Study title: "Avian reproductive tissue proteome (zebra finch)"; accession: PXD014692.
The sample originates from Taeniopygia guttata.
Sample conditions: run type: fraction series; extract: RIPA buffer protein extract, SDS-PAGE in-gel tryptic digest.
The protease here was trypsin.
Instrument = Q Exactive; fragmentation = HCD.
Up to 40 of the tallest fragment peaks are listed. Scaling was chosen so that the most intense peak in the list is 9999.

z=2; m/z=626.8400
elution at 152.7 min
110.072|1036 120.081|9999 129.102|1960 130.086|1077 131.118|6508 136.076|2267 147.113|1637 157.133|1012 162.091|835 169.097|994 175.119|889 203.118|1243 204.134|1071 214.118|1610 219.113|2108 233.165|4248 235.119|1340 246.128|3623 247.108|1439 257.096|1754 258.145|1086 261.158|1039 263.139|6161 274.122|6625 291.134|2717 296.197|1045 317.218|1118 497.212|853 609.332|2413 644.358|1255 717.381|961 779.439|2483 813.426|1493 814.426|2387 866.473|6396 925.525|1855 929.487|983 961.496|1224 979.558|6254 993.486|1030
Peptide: LC[+57.0215]LSGISFISR
Confidence: 0.99
Mods: carbamidomethylation on C2
Molecular formula: C55H93N15O16S
Calculated mass: 1251.6645 Da
Error: +0.7 ppm
Intensity explained: 47%
Bond coverage: 5 of 10
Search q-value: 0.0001
Order not fixed by the main ion series: L1-C2, G5-I6, S7-S10
Matched peaks:
110.072|1036(unassigned) 120.081|9999(imm. F) 129.102|1960(unassigned) 130.086|1077(unassigned) 131.118|6508(unassigned) 136.076|2267(unassigned) 147.113|1637(unassigned) 157.133|1012(unassigned) 162.091|835(unassigned) 169.097|994(unassigned) 175.119|889(y1) 203.118|1243(unassigned) 204.134|1071(unassigned) 214.118|1610(unassigned) 219.113|2108(unassigned) 233.165|4248(int. FI-CO) 235.119|1340(unassigned) 246.128|3623(a2) 247.108|1439(unassigned) 257.096|1754(unassigned) 258.145|1086(int. LSG) 261.158|1039(int. FI) 263.139|6161(unassigned) 274.122|6625(b2) 291.134|2717(unassigned) 296.197|1045(unassigned) 317.218|1118(unassigned) 497.212|853(unassigned) 609.332|2413(y5) 644.358|1255(unassigned) 717.381|961(unassigned) 779.439|2483(y7) 813.426|1493(unassigned) 814.426|2387(unassigned) 866.473|6396(y8) 925.525|1855(unassigned) 929.487|983(unassigned) 961.496|1224(unassigned) 979.558|6254(y9) 993.486|1030(unassigned)